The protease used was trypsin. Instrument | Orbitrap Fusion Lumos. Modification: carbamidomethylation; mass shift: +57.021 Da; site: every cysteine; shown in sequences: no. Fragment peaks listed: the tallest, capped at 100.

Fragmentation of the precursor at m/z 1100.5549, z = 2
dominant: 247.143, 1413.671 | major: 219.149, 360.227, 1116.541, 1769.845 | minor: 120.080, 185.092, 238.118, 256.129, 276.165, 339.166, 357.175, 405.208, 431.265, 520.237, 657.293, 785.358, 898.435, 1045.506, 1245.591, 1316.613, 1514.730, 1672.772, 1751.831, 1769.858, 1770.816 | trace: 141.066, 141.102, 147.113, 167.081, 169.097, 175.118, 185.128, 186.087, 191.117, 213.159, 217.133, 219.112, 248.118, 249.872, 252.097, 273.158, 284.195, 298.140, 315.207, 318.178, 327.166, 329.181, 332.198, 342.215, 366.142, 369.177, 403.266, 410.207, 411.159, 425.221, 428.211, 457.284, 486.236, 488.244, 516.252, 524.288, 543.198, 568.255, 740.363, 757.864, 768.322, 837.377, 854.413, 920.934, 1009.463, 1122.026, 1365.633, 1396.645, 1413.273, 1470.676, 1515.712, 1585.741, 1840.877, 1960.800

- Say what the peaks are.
  120.080 F immonium, 141.102 int. AP-28, 167.081 int. PS-18, 169.097 int. AP, 175.118 y1, 185.092 int. PS, 185.128 int. LA, 191.117 int. AF-28, 213.159 int. VL, 219.112 int. AF, 219.149 a2, 238.118 int. APS-18, 247.143 b2, 256.129 int. APS, 276.165 y2, 284.195 int. VLA, 298.140 int. PAE, 327.166 int. APSA, 332.198 int. AFI, 342.215 b3-18, 357.175 int. PSAT, 360.227 b3, 369.177 int. PAEA, 403.266 a4, 405.208 y3, 431.265 b4, 520.237 y4, 657.293 y5, 757.864 y13^2, 768.322 y6-17, 785.358 y6, 898.435 y7, 920.934 y17^2, 1045.506 y8, 1116.541 y9, 1245.591 y10, 1316.613 y11, 1396.645 y12-17, 1413.671 y12, 1514.730 y13, 1585.741 y14, 1672.772 y15, 1751.831 y16-18, 1769.845 y16, 1840.877 y17

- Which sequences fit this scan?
  FVLAPSATPAEAFIQHDETR
Confidence: secure
Other candidates: n/a

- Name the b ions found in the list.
  b2, b3 and b4.